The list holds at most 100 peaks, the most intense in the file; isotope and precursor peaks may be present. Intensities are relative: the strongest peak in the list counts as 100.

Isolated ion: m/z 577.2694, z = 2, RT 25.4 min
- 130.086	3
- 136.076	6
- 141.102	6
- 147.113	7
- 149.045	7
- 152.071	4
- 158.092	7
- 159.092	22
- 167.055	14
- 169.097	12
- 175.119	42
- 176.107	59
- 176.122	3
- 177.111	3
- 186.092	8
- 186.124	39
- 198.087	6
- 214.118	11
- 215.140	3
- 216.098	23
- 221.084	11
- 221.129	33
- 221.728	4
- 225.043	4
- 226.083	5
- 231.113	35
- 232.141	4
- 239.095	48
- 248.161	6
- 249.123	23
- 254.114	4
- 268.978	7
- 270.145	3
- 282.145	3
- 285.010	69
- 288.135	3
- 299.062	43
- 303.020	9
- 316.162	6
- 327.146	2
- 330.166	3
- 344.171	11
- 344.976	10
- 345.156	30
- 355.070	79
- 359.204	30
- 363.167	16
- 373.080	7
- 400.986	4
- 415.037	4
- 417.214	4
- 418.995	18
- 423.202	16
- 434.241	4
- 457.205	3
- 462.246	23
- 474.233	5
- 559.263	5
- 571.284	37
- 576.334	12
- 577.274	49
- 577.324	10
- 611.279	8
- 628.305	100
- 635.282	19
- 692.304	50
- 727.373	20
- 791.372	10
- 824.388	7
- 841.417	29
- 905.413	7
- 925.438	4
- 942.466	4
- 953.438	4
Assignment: FTNVGPDTM[Oxidation]R
ID confidence: 99%
Chemical formula: C48H76N14O17S
Precursor mass error: +0.8 ppm
Matched intensity: 41%
Cleavages seen: 6 of 9
Source protein: Fibronectin (FN1, Q28377)
Position in protein: 1366-1375
Species: Equus caballus
Fragment assignments: 175.119 y1, 423.202 y3, 635.282 y5, 692.304 y6, 791.372 y7, 905.413 y8, 249.123 b2, 363.167 b3, 158.092 y1-NH3, 359.204 y3-CH4SO, 474.233 y4-CH4SO, 571.284 y5-CH4SO, 628.305 y6-CH4SO, 727.373 y7-CH4SO, 841.417 y8-CH4SO, 942.466 y9-CH4SO, 231.113 b2-H2O, 345.156 b3-H2O, 221.129 a2, 176.122 y1 isotope

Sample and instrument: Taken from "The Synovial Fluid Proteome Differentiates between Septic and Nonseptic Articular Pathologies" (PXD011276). Sample: Equus caballus. Experimental condition: material: synovial fluid; health: osteoarthritis; extract: ProteoMiner low-abundance protein enrichment, on-bead tryptic digest. Proteins were proteolysed with trypsin. The mass spectrometer was Q Exactive.